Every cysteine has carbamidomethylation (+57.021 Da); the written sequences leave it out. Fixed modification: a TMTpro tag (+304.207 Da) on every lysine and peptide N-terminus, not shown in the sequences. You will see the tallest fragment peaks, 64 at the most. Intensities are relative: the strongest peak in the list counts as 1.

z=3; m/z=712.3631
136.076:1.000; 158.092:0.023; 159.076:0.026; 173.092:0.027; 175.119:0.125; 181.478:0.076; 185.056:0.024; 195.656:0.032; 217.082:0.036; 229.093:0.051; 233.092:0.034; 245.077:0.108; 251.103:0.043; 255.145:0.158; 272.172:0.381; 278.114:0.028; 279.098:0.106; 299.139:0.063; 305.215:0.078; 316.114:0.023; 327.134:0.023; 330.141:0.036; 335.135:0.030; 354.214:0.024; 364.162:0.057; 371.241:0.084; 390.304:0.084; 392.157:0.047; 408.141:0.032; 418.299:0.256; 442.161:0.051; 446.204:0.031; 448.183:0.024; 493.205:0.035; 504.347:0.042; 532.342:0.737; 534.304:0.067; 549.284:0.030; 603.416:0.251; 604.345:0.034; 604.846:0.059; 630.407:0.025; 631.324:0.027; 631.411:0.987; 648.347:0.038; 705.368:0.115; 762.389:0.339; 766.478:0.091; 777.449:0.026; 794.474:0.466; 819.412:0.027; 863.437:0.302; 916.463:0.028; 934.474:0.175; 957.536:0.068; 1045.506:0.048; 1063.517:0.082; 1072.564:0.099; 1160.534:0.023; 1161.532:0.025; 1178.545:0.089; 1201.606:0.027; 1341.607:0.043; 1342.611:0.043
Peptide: INVYYN[Deamidated]EATGGNYVPR [0.99]
Formula: C90[13C]7H144N22[15N]2O30 | Calculated monoisotopic mass: 2134.0656 Da | Precursor error: +0.9 ppm | Backbone bonds with an ion: 15 of 15 | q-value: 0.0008 | Organism: Homo sapiens | Neutral mass: 2134.067 Da | Order not shown by the fragments: none
Peak labels: 136.076: imm. Y, 631.411: b(3), 532.342: b(2), 794.474: b(4), 272.172: y(2), 762.389: y(7), 863.437: y(8), 418.299: b(1), 603.416: a(3), 934.474: y(9), 255.145: y(2)-NH3, 175.119: y(1), 705.368: y(6), 245.077: N[Deamidated]E internal, 279.098: YN[Deamidated] internal, 1072.564: b(6), 766.478: a(4), 1178.545: y(11), 390.304: a(1), 371.241: y(3), 1063.517: y(10), 305.215: tag ion, 957.536: b(5), 534.304: y(4), 299.139: YY-CO internal, 229.093: GGN internal, 442.161: YYN[Deamidated] internal, 1045.506: y(10)-H2O, 392.157: GGNY internal, 251.103: YN[Deamidated]-CO internal, 1342.611: y(12) 13C, 1341.607: y(12), 504.347: a(2), 648.347: y(5), 217.082: N[Deamidated]E-CO internal, 330.141: TGGN internal, 408.141: YN[Deamidated]E internal, 335.135: GNY internal, 916.463: y(9)-H2O, 278.114: NY internal, 631.324: y(5)-NH3, 173.092: AT internal, 1201.606: b(7), 159.076: TG internal, 777.449: b(4)-NH3, 1161.532: y(11)-H2O 13C, 354.214: y(3)-NH3, 327.134: YY internal, 158.092: y(1)-NH3, 316.114: N[Deamidated]EA internal, 1160.534: y(11)-H2O

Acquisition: Species in the dataset: Homo sapiens and Mus musculus. Recorded for this sample: run type: fraction series; material: hippocampus; tmt channels: wild type and Crbn knockout mice (4 each); fraction: 14. The proteins underwent trypsin digestion. Tandem mass spectra were obtained on Orbitrap Eclipse by means of HCD fragmentation.